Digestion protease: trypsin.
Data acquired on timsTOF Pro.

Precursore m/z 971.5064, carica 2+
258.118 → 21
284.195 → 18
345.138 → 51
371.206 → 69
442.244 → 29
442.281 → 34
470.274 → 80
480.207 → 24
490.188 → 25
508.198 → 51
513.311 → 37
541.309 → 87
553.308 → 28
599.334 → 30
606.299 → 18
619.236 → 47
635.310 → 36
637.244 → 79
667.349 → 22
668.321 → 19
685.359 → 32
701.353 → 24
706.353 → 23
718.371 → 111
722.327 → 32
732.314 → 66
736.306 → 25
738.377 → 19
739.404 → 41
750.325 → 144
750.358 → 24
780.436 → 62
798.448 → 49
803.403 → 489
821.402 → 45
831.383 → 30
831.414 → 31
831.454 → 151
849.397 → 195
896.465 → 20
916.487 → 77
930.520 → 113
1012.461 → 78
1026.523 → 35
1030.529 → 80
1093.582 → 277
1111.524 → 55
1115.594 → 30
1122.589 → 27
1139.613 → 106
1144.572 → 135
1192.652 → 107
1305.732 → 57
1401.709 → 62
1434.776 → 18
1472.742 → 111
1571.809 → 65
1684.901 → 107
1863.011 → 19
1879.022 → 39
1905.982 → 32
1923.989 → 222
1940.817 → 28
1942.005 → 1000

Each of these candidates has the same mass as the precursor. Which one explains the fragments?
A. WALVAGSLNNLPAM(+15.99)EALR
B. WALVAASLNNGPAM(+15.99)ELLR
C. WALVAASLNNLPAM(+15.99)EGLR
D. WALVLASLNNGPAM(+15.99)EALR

A, that is, WALVAGSLNNLPAM(+15.99)EALR. Matches (b and y ions) = 18 for A, 8 for B, 8 for C and 9 for D.

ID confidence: 99%
Fragment assignments:
mz,ion
1942.005,precursor
803.403,y7
1144.572,y10
1472.742,y14
1684.901,y16
1139.613,b11
541.309,b5
470.274,b4
1030.529,y9
916.487,y8
371.206,b3
1571.809,y15
780.436,b8-18
1401.709,y13
798.448,b8
739.404,y7-64
635.310,y5
1026.523,b10
442.281,a4
685.359,b7
1122.589,b11-17
701.353,y13(2+)
706.353,y6
667.349,b7-18
284.195,int(ALV)
Likely interfering peptide: TGGEYELVYVLNQDTIK, charge 2, m/z 971.49; its peaks: b4 345.138, b5 508.198, b6 637.244, y6 718.371, b7 750.325, y7 831.454, b8 849.397, y8 930.520, b9 1012.461, y9 1093.582, b10 1111.524, y10 1192.652, y11 1305.732, y12 1434.776